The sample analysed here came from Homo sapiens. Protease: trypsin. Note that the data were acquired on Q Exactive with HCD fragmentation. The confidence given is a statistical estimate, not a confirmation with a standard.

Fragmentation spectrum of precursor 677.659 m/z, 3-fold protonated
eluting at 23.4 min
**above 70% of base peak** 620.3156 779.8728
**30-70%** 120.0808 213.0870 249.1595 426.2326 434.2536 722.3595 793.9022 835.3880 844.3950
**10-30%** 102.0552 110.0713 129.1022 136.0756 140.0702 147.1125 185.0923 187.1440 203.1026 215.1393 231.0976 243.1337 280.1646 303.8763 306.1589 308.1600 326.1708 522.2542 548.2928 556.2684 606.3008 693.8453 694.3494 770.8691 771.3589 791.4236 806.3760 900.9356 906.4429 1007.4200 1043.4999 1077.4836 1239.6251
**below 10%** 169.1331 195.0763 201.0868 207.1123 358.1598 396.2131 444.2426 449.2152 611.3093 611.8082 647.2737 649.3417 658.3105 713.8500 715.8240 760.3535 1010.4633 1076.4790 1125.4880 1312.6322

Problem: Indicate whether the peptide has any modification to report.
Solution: None.

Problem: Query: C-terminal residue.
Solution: Lysine, symbol K.

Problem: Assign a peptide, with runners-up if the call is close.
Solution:
* ETLEDGFPVHDGKGDMRK, high, 99%

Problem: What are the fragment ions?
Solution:
y11 2+ 620.3156
y14 2+ 779.8728
y3 434.2536
y13 2+ 722.3595
y15 2+ 844.3950
b2-H2O 213.0870
y15-H2O 2+ 835.3880
immonium F 120.0808
y7 791.4236
y9 2+ 522.2542
b3-H2O 326.1708
y1-H2O 129.1022
y9 1043.4999
immonium H 110.0713
y11 1239.6251
y8 906.4429
b2 231.0976
int(LE) 243.1337
y16 2+ 900.9356
int(TL) 215.1393
a2 203.1026
int(TL-CO) 187.1440
y5 606.3008
a1 102.0552
y12 2+ M+1 694.3494
y12 2+ 693.8453
y14-NH3 2+ 771.3589
y14-H2O 2+ 770.8691
y1 147.1125
int(PVHD) 449.2152
y11-NH3 2+ 611.8082
y11-H2O 2+ 611.3093
int(LED) 358.1598
y7 2+ 396.2131
y13-NH3 2+ 713.8500

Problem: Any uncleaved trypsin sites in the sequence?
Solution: Uncut after K13 and R17; total 2.

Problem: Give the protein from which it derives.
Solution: Heme oxygenase 2 (HMOX2, P30519), residues 247 to 264.

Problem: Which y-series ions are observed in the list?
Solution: y1, y3, y5, y7, y8, y9, y11, y12, y13, y14, y15 and y16.

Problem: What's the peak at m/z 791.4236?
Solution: Ion: y7. m/z: 791.4236. Corresponds to the last 7 residues (GKGDMRK), charge 1+.